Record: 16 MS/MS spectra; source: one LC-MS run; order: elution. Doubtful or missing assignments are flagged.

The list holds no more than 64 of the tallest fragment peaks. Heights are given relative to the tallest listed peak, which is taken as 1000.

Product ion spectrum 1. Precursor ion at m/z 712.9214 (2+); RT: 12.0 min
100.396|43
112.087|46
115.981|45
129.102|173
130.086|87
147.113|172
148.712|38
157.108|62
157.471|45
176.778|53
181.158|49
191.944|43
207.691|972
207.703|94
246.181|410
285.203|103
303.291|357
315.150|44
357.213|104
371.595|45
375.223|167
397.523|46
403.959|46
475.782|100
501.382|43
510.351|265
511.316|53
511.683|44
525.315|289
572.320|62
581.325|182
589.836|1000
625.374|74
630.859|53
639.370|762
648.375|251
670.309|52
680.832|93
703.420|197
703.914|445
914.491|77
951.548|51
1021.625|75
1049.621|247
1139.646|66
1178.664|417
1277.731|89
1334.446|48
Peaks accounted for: y1 +K = 147.113; y2 +V = 246.181; y3 +E = 375.223; y8 = 914.491; y10 +PK = 1139.646; b2 +RK = 285.203; b4 +PK = 510.351; b8++ = 475.782; b9 +V = 1049.621; b9++ = 525.315; b10 +E = 1178.664; b10++ = 589.836; b11 +V = 1277.731; b11++ = 639.370; y1-H2O = 129.102; y1-NH3 = 130.086; y3-H2O = 357.213; b10-NH3++ = 581.325; b11-NH3++ = 630.859; a9 = 1021.625; prec-H2O++ = 703.420; prec-NH3++ = 703.914; R-NH3 immonium = 112.087
Call: RKPKPTNQVEVK selected as M+1, probability 0.99
Calculated mass: 1422.8307 Da

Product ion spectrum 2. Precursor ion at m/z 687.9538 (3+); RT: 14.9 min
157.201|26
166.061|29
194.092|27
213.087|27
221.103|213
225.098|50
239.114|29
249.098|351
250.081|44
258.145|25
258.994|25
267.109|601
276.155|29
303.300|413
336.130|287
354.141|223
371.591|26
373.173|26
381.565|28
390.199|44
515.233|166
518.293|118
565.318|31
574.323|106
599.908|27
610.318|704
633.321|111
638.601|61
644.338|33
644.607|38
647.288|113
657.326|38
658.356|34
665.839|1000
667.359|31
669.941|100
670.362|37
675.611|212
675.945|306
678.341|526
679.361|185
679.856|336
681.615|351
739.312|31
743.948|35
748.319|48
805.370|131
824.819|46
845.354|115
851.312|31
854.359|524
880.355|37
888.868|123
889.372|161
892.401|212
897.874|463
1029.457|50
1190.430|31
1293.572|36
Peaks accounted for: y2 +EK = 276.155; y3 +N = 390.199; y4 +K = 518.293; y5 +D = 633.321; y7 +GD = 805.370; y8 +S = 892.401; y9 +H = 1029.457; y9++ = 515.233; y11 +TY = 1293.572; y11++ = 647.288; y13++ +SD = 748.319; y15++ +PD = 854.359; y16++ +S = 897.874; y17+++ +H = 644.607; b2 +EH = 267.109; b3 +S = 354.141; y2-H2O = 258.145; y3-NH3 = 373.173; y13-H2O++ = 739.312; y15-H2O++ = 845.354; y16-H2O++ = 888.868; b2-H2O = 249.098; b3-H2O = 336.130; b8-H2O = 851.312; a2 = 239.114; prec-H2O+++ = 681.615; int PD = 213.087; int HS = 225.098; y16-H2O++ 13C = 889.372
Call: EHSPDSDTYHSGDDKNEK selected as M+1, probability 0.99
Calculated mass: 2059.8355 Da

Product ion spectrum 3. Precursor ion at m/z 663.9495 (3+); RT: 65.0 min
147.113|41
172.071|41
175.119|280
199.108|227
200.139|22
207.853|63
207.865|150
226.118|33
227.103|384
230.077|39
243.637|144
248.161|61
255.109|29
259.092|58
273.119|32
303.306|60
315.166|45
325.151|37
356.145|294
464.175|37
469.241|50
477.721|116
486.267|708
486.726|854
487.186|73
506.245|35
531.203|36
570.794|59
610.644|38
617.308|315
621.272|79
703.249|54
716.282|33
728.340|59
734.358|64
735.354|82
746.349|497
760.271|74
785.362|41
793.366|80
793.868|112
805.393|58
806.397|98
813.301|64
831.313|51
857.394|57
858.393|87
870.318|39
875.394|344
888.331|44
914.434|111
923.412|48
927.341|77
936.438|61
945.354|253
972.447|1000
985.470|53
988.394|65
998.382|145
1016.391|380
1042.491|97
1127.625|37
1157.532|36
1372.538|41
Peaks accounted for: y1 +R = 175.119; y4 +PVD = 486.267; y4++ = 243.637; y5 +M = 617.308; y6 +E = 746.349; y7 +E = 875.394; y8 +P = 972.447; y8++ = 486.726; y11 +GGA = 1157.532; b5 = 531.203; b7 +GD = 703.249; b8 +G = 760.271; b9 +A = 831.313; b10 +G = 888.331; b11 +G = 945.354; b12 +A = 1016.391; y2-NH3 = 273.119; y4-NH3 = 469.241; y6-H2O = 728.340; y8-H2O++ = 477.721; b2-H2O = 226.118; b2-NH3 = 227.103; b9-H2O = 813.301; b10-H2O = 870.318; b11-H2O = 927.341; b11-H2O++ = 464.175; b12-H2O = 998.382; a12 = 988.394; int GDG = 230.077; int EE = 259.092; int PEE = 356.145; int PEEM = 487.186
Call: DKDGDGDGAGGAPEEMPVDR selected as M+2, probability 0.99
Calculated mass: 1986.8225 Da

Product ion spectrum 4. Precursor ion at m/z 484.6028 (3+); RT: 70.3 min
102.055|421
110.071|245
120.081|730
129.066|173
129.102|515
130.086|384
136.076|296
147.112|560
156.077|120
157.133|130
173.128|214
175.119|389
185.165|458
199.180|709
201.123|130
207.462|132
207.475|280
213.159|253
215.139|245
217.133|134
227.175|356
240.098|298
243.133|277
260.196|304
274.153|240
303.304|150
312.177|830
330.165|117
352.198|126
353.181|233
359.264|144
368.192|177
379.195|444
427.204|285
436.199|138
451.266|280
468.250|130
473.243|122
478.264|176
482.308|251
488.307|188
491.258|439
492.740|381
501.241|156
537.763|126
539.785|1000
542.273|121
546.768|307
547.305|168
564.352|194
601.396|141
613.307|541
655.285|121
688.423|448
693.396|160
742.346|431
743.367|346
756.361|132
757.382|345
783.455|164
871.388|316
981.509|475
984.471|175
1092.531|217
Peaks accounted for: y1 +K = 147.112; y2 +L = 260.196; y3 +V = 359.264; y4 +E = 488.307; y5 +L = 601.396; y6 +S = 688.423; b4++ = 274.153; b9 = 1092.531; b9++ = 546.768; y1-H2O = 129.102; y1-NH3 = 130.086; b8-H2O++ = 473.243; b9-H2O++ = 537.763; prec-H2O+++ = 478.264; int ESL = 330.165; E immonium = 102.055; F immonium = 120.081
Call: RKFDSESLEVLK selected as M+1, probability 0.99
Calculated mass: 1449.7827 Da

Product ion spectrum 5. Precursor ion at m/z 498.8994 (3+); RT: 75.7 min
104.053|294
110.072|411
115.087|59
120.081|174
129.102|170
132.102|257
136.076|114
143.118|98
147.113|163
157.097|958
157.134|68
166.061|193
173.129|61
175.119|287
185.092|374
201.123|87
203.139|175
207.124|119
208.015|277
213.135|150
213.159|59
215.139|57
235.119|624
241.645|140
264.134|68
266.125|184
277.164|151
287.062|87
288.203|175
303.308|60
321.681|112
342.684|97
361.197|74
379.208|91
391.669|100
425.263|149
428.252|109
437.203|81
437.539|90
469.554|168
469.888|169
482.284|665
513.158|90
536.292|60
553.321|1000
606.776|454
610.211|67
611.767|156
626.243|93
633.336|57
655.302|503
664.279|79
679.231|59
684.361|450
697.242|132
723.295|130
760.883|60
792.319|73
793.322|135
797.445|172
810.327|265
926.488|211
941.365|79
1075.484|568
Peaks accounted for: y1 +R = 175.119; y2 +L = 288.203; y3 +H = 425.263; y3++ = 213.135; y4 +G = 482.284; y4++ = 241.645; y5 +A = 553.321; y5++ = 277.164; y6 +M = 684.361; y6++ = 342.684; y7 +L = 797.445; y8 +E = 926.488; y9 +C(mmts) = 1075.484; y10++ +H = 606.776; y11++ +P = 655.302; y11+++ = 437.203; y12+++ +P = 469.554; b2 +SP = 185.092; b6 = 697.242; b7 +L = 810.327; b8 +M = 941.365; y5-NH3 = 536.292; b3-H2O = 264.134; b6-H2O = 679.231; b7-H2O = 792.319; a2 = 157.097; int PH-CO = 207.124; int PH = 235.119; int AGH = 266.125; int HC(mmts) = 287.062; int AGHL = 379.208; int PHC(mmts)E = 513.158; int PPHC(mmts)E = 610.211; int PHC(mmts)EL = 626.243; int PPHC(mmts)EL = 723.295; M immonium = 104.053; H immonium = 110.072; y11+++ 13C = 437.539; y12+++ 13C = 469.888; b7-H2O 13C = 793.322
Call: SPPHC(mmts)ELMAGHLR selected as M+1, probability 0.99
Calculated mass: 1492.6737 Da

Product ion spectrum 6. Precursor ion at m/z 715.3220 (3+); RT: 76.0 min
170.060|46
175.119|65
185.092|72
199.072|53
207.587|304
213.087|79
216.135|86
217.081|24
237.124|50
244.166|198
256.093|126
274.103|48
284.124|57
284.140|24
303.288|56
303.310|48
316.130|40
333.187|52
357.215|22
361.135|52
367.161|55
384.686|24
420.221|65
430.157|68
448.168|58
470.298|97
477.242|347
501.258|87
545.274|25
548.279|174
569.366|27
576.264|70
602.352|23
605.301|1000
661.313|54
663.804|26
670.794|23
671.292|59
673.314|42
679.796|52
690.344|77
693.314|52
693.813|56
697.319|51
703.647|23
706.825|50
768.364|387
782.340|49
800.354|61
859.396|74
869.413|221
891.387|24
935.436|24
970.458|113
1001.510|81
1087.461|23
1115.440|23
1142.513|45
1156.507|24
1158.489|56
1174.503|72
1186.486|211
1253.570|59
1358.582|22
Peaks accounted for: y1 +R = 175.119; y3 +AS = 333.187; y4 +S = 420.221; y5 +G = 477.242; y6 +A = 548.279; y7 +G = 605.301; y8 +Y = 768.364; y8++ = 384.686; y9 +T = 869.413; y10 +T = 970.458; y13 +PDA = 1253.570; b3 +GSE = 274.103; b4 +S = 361.135; b5 +S = 448.168; b6 +K = 576.264; b7 +P = 673.314; b8 +W(diox) = 891.387; b11 +PDA = 1174.503; b3-H2O = 256.093; b5-H2O = 430.157; b13-H2O = 1358.582; b13-H2O++ = 679.796; int PD-CO = 185.092; int SE-H2O = 199.072; int PD = 213.087; int SK = 216.135; int SE = 217.081; int PDA = 284.124; int PW(diox) = 316.130
Call: GSESSKPW(diox)PDATTYGAGSASR, probability 0.90
Calculated mass: 2142.9454 Da

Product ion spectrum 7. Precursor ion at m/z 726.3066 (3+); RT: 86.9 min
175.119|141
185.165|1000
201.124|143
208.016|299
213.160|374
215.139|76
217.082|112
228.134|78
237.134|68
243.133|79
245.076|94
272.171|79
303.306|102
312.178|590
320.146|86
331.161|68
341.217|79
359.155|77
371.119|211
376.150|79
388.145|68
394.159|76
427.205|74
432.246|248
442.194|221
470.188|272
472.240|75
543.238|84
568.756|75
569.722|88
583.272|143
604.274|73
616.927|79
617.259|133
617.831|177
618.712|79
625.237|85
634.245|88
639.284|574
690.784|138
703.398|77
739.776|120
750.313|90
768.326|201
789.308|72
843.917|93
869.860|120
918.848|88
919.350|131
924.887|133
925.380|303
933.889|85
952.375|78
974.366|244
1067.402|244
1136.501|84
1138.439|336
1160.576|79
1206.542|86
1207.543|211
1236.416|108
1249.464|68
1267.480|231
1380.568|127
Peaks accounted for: y1 +R = 175.119; y2 +H = 312.178; y3 +D = 427.205; y5 +PD = 639.284; y5++ = 320.146; y6 +E = 768.326; y10 = 1236.416; y10++ = 618.712; y12++ +LE = 739.776; y13++ +V = 789.308; y16++ +GSD = 918.848; b2 +IV = 213.160; b3 +Q = 341.217; y6-H2O = 750.313; y6-NH3++ = 376.150; y8-H3PO4 = 952.375; y9-H3PO4 = 1067.402; y10-H3PO4 = 1138.439; y10-H3PO4++ = 569.722; y11-H3PO4 = 1267.480; y11-H3PO4++ = 634.245; y12-H3PO4 = 1380.568; y12-H3PO4++ = 690.784; y16-H3PO4++ = 869.860; y17-H3PO4++ = 933.889; y17-NH3++ = 974.366; b6-NH3 = 583.272; a2 = 185.165; int LE-CO = 215.139; int DE-CO = 217.082; int VQ = 228.134; int LE = 243.133; int DE = 245.076; int GSDV = 359.155; int QGSD = 388.145; y16++ 13C = 919.350
Call: IVQGSDVLEADS(ph)DEPDDHR, probability 0.98
Calculated mass: 2175.8958 Da

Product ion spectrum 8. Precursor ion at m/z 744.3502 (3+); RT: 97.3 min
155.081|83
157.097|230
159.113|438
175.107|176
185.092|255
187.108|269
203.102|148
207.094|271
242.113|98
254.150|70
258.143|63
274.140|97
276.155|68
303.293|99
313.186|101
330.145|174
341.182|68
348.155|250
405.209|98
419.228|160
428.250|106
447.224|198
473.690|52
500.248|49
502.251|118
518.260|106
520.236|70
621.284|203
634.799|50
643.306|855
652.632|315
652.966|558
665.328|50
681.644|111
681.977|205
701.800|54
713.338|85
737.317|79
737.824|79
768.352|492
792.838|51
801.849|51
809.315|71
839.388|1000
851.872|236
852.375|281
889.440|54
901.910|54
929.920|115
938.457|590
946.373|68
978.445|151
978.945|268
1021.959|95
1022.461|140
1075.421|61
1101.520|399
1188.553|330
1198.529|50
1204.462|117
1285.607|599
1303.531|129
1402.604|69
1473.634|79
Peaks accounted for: y2 +EK = 276.155; y3++ +E = 203.102; y4 +P = 502.251; y7 +C(mmts)AS = 809.315; y8 +H = 946.373; y8++ = 473.690; y9 +E = 1075.421; y10 +E = 1204.462; y11 +V = 1303.531; y12 +V = 1402.604; y12++ = 701.800; y13 +A = 1473.634; y13++ = 737.317; y15++ +TQ = 851.872; y17++ +GV = 929.920; y18++ +P = 978.445; y18+++ = 652.632; y19++ +S = 1021.959; y19+++ = 681.644; b2 +SV = 187.108; b3 +S = 274.140; y2-H2O = 258.143; y14-NH3++ = 792.838; a2 = 159.113; int SPG = 242.113; int PGV = 254.150; int VSPG = 341.182; y18+++ 13C = 652.966; y19+++ 13C = 681.977; y13++ 13C = 737.824; y15++ 13C = 852.375; y18++ 13C = 978.945; y19++ 13C = 1022.461
Call: SVSPGVTQAVVEEHC(mmts)ASPEEK selected as M+2, probability 0.90
Calculated mass: 2228.0089 Da

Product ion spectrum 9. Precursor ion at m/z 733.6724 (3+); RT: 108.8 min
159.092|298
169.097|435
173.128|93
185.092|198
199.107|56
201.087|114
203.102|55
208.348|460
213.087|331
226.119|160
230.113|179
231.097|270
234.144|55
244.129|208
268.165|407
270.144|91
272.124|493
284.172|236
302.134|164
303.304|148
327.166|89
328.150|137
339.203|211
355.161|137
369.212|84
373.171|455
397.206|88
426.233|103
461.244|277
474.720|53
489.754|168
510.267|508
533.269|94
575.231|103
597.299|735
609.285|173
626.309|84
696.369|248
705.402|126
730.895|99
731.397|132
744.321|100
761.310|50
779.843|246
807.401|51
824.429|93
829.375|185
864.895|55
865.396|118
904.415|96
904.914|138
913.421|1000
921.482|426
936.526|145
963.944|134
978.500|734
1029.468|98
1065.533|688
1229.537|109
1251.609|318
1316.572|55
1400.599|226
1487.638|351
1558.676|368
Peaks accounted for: y2 +HK = 284.172; y4 +PE = 510.267; y5 +S = 597.299; y6 +V = 696.369; y7 +Q = 824.429; y8 +P = 921.482; y8++ = 461.244; y9 +G = 978.500; y9++ = 489.754; y10 +S = 1065.533; y10++ = 533.269; y11 +W = 1251.609; y11++ = 626.309; y12 +C(mmts) = 1400.599; y13 +S = 1487.638; y13++ = 744.321; y14 +A = 1558.676; y14++ = 779.843; y15++ +V = 829.375; y16++ +A = 864.895; y17++ +P = 913.421; y18++ +T = 963.944; b3 +AAE = 272.124; b4 +T = 373.171; y7-NH3 = 807.401; y17-H2O++ = 904.415; y17-NH3++ = 904.914; b4-H2O = 355.161; a3 = 244.129; int PA = 169.097; int SP = 185.092; int TP = 199.107; int AE = 201.087; int ET-CO = 203.102; int ET-H2O = 213.087; int PQ = 226.119; int ET = 231.097; int PAV = 268.165; int TPA = 270.144; int AET = 302.134; int ETP = 328.150; int PAVA = 339.203; int TPAV = 369.212; int PAVAS = 426.233; int PAVASC(mmts) = 575.231; W immonium = 159.092; y16++ 13C = 865.396
Call: AAETPAVASC(mmts)WSGPQVSPEHK selected as M+1, probability 0.99
Calculated mass: 2196.9932 Da

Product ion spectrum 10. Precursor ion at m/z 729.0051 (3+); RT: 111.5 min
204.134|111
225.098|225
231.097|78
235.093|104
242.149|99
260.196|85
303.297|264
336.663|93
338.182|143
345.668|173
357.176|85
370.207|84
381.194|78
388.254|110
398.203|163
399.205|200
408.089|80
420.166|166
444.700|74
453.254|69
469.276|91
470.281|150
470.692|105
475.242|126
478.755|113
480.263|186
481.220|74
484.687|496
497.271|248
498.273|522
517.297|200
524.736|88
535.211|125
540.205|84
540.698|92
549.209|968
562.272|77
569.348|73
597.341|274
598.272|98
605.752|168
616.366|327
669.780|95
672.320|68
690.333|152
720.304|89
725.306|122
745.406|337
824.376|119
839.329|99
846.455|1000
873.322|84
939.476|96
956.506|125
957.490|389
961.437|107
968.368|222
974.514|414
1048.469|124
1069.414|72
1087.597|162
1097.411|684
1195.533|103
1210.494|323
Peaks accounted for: y2 +LK = 260.196; y3 +Q = 388.254; y4 +E = 517.297; y5 +V = 616.366; y6 +E = 745.406; y7 +T = 846.455; y8 +Q = 974.514; y9 +L = 1087.597; b2 +SH = 225.098; b3 +I = 338.182; b4 +H = 475.242; b5 +S = 562.272; b6 +Q = 690.333; b6++ = 345.668; b7 +C(mmts) = 839.329; b7++ = 420.166; b8 +E = 968.368; b8++ = 484.687; b9 +E = 1097.411; b9++ = 549.209; b10 +L = 1210.494; b10++ = 605.752; b11++ +Q = 669.780; b12++ +T = 720.304; y8-H2O = 956.506; y8-NH3 = 957.490; y8-H2O++ = 478.755; b6-H2O = 672.320; b6-H2O++ = 336.663; b9-H2O++ = 540.205; b9-NH3++ = 540.698; a9 = 1069.414; int TE = 231.097; int LQ = 242.149; int VEQ = 357.176; int C(mmts)EE = 408.089
Call: SHIHSQC(mmts)EELQTEVEQLK selected as M+1, probability 0.99
Calculated mass: 2182.9987 Da

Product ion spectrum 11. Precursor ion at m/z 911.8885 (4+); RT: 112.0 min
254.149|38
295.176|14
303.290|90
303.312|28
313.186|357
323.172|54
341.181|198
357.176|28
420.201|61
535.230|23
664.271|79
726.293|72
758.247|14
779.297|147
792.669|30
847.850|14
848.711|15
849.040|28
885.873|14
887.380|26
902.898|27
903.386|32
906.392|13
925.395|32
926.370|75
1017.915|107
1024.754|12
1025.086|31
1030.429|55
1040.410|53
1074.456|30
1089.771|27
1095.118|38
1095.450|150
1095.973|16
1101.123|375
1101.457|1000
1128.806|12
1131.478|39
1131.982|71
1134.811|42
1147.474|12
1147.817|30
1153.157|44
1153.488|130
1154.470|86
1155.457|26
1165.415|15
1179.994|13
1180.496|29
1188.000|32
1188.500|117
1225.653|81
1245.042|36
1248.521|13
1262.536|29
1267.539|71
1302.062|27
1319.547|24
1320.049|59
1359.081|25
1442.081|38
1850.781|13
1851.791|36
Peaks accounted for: y3 +MNR = 420.201; y4 +D = 535.230; y5 +E = 664.271; y6 +D = 779.297; y7 +F = 926.370; y8 +N = 1040.410; y10 +IN = 1267.539; y15 = 1850.781; y20+++ = 848.711; y22+++ +DD = 925.395; y25+++ +AED = 1030.429; y27+++ +PD = 1101.123; y29+++ +GV = 1153.157; b4 = 341.181; b21++ = 1188.000; b4-H2O = 323.172; b16-H2O++ = 887.380; a4 = 313.186; int PGV = 254.149; y20+++ 13C = 849.040; y27+++ 13C = 1101.457; y29+++ 13C = 1153.488; b21++ 13C = 1188.500; y15 13C = 1851.791
Call: SPGVPDAEDDDERRHDELPEDINNFDEDMNR selected as M+3, probability 0.85; or SPGVPDAEDDDERRHDELPEDIN(deam)NFDEDMNR selected as M+2, probability 0.05
Calculated mass: 3640.5244 Da

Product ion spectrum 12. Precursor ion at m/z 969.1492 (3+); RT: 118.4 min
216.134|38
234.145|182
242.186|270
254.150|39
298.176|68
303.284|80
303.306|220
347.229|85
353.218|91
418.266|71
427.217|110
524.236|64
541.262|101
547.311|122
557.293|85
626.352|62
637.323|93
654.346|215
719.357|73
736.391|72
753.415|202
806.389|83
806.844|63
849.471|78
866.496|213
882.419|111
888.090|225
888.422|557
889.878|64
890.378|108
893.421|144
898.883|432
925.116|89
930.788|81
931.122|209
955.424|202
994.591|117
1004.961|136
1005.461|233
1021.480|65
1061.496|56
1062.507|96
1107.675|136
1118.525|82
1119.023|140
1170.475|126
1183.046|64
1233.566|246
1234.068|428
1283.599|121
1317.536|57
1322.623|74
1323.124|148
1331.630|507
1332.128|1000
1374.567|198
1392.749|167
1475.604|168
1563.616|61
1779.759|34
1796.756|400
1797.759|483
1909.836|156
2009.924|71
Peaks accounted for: y2 +SK = 234.145; y3 +L = 347.229; y4 +A = 418.266; y5 +E = 547.311; y7 +GD = 719.357; y8 +S = 806.389; y9 +S = 893.421; y10 +Q = 1021.480; y11 +C(mmts) = 1170.475; y12 +F = 1317.536; y13 +G = 1374.567; y14 +T = 1475.604; y15++ +H = 806.844; y17 +PS = 1796.756; y17++ = 898.883; y18 +L = 1909.836; y18++ = 955.424; y19++ +V = 1004.961; y20++ +L = 1061.496; y21++ +N = 1118.525; y22++ +E = 1183.046; y23++ +T = 1233.566; y25++ +PV = 1331.630; y25+++ = 888.090; y26+++ +K = 930.788; b2 +IK = 242.186; b9 = 994.591; b10 +L = 1107.675; y2-H2O = 216.134; y17-H2O++ = 889.878; y25-H2O++ = 1322.623; y25-NH3++ = 1323.124; int PVT = 298.176; int PVTE = 427.217; int PVTEN = 541.262; int PVTENL = 654.346; y25+++ 13C = 888.422; y17-H2O++ 13C = 890.378; y26+++ 13C = 931.122; y19++ 13C = 1005.461; y21++ 13C = 1119.023; y23++ 13C = 1234.068; y25++ 13C = 1332.128; y17 13C = 1797.759
Call: IKPVTENLVLPSHTGFC(mmts)QSSGDEALSK selected as M+2, probability 0.99
Calculated mass: 2902.4205 Da

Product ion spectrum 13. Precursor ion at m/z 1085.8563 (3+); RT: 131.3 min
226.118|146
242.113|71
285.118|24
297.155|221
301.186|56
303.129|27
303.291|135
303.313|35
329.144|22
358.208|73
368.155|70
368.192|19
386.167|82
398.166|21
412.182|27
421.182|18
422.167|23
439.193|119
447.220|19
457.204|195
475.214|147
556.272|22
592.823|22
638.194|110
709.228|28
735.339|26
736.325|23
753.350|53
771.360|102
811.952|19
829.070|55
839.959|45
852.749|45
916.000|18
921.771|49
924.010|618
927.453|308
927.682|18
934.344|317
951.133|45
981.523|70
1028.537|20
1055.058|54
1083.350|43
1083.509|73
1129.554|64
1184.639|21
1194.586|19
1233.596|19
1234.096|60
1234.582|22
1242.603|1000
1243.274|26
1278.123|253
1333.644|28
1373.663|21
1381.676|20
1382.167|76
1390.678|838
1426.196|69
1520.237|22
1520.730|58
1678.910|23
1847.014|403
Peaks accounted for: y3 +PGK = 301.186; y4 +G = 358.208; y11 = 1028.537; y12 +R = 1184.639; y12++ = 592.823; y18 = 1678.910; y18++ = 839.959; y20 +PA = 1847.014; y20++ = 924.010; y21++ +D = 981.523; y22++ +F = 1055.058; y23++ +C(mmts) = 1129.554; y25++ +PE = 1242.603; y26++ +A = 1278.123; y28++ +PQ = 1390.678; y29++ +A = 1426.196; y31++ +ST = 1520.237; b3 +SQS = 303.129; b5 +TA = 475.214; b8 +PQA = 771.360; y6-NH3 = 556.272; y25-H2O++ = 1233.596; y25-NH3++ = 1234.096; y27-NH3++ = 1333.644; y28-H2O++ = 1381.676; y28-NH3++ = 1382.167; b3-H2O = 285.118; b4-H2O = 386.167; b5-H2O = 457.204; b8-H2O = 753.350; a5 = 447.220; int PQ = 226.118; int APQ = 297.155; int APQA = 368.192; int PEC(mmts)FD = 638.194; y31++ 13C = 1520.730
Call: SQSTAPQAPEC(mmts)FDPAGPAGLVRPTSGLSQGPGK selected as M+1, probability 0.90
Calculated mass: 3253.5496 Da

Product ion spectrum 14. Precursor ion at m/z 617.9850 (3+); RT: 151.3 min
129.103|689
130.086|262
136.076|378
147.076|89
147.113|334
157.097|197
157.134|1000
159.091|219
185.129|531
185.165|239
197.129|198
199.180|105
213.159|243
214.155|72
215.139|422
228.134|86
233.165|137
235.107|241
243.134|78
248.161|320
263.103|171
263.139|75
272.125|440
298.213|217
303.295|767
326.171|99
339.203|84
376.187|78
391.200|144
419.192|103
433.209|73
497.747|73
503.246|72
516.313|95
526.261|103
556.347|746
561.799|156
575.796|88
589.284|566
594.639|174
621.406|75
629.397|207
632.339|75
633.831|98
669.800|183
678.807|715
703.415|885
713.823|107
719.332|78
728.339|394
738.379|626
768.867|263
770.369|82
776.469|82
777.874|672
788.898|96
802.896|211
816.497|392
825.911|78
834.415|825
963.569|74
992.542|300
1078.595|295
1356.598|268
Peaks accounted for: y1 +K = 147.113; y2 +T = 248.161; y5 +PDE = 589.284; y12 = 1356.598; y12++ = 678.807; y13++ +V = 728.339; y14++ +V = 777.874; y15++ +I = 834.415; b2 +AL = 185.129; b3 +I = 298.213; y1-H2O = 129.103; y1-NH3 = 130.086; y12-H2O++ = 669.800; y13-H2O++ = 719.332; y14-H2O++ = 768.867; a2 = 157.134; int GV = 157.097; int IV-CO = 185.165; int VP = 197.129; int IV = 213.159; int YA = 235.107; int IPD = 326.171; Y immonium = 136.076
Call: ALIVVPYAEGVIPDETK plus a calcium ion in place of two protons (+37.947 Da), site not determined, probability 0.40

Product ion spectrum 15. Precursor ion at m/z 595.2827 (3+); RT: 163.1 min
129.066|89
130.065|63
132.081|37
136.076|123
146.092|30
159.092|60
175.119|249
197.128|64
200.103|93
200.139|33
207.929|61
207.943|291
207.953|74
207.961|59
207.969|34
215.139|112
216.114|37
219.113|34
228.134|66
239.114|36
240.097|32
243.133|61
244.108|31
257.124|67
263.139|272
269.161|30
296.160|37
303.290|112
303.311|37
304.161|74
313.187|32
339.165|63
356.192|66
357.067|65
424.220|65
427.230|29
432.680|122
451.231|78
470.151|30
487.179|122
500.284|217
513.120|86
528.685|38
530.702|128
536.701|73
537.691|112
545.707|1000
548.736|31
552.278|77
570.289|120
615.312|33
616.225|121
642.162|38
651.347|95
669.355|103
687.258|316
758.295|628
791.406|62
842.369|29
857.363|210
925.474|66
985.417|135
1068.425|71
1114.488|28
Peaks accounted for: y1 +R = 175.119; y3 +YC(mmts) = 487.179; y4 +E = 616.225; y5 +A = 687.258; y6 +A = 758.295; y7 +V = 857.363; y8 +Q = 985.417; b2 +EL = 243.133; b5 +AQQ = 570.289; b6 +V = 669.355; b8 +QQ = 925.474; y3-NH3 = 470.151; y9-NH3++ = 548.736; b3-H2O = 296.160; b4-H2O = 424.220; b5-H2O = 552.278; b6-H2O = 651.347; a2 = 215.139; int LAQ = 313.187; int QQV = 356.192; int AQQV = 427.230; Y immonium = 136.076
Call: ELAQQVQQVAAEYC(mmts)R selected as M+2, probability 0.99
Calculated mass: 1780.8236 Da

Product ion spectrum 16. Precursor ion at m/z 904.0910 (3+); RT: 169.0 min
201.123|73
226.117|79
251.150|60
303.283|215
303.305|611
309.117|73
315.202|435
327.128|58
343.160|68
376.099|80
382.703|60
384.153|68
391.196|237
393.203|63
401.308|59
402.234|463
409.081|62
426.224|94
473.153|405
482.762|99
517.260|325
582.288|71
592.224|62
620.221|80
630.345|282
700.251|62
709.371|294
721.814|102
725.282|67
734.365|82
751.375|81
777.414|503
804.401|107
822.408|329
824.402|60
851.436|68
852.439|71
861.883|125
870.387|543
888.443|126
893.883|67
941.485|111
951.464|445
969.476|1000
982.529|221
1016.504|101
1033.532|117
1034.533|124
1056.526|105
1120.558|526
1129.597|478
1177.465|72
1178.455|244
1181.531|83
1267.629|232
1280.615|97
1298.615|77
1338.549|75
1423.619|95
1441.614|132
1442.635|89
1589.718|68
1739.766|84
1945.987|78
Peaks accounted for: y3 +PAK = 315.202; y4 +S = 402.234; y5 +D = 517.260; y6 +L = 630.345; y7 +F = 777.414; y9 +QQ = 1033.532; y10 +S = 1120.558; y11 +F = 1267.629; y15 = 1739.766; y15++ = 870.387; b7 = 751.375; b8 +A = 822.408; b9 +F = 969.476; b11++ +PP = 582.288; b13 +C(mmts)E = 1441.614; y2-NH3 = 201.123; y8-NH3 = 888.443; y9-NH3 = 1016.504; y15-NH3++ = 861.883; b3-H2O = 327.128; b4-H2O = 384.153; b8-H2O = 804.401; b9-H2O = 951.464; b13-H2O = 1423.619; b16-NH3++ = 893.883; a9 = 941.485; int LH = 251.150; int PC(mmts)E = 376.099; int PPC(mmts)E = 473.153; int PPC(mmts)EF = 620.221; y9 13C = 1034.533
Call: ENTGVLHAFPPC(mmts)EFSQQFLDSPAK selected as M+2, probability 0.99
Calculated mass: 2707.2411 Da

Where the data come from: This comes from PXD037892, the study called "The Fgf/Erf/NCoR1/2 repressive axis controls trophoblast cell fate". Species: Mus musculus. The study asks how Fgf/Erk signalling inhibition in mouse trophoblast stem cells turns the repressor Erf into a partner of the NCoR1/2 co-repressor complex to drive differentiation. Flag-tagged Erf or Tbl1x was pulled down from nuclear extracts of PD0325901-treated cells and interactors were identified by mass spectrometry. These two runs are Tbl1x-3xFlag pull-downs after PD treatment. Sample conditions: strain: TSGFP trophoblast stem cell line; material: trophoblast stem cells; genotype: Tbl1x-3xFlag overexpression; treatment: PD0325901; dose: 3 µM; extract: anti-FLAG co-immunoprecipitation of nuclear extract, on-bead digest; method: Q Exactive HF. Protease: trypsin. Ions fragmented via HCD.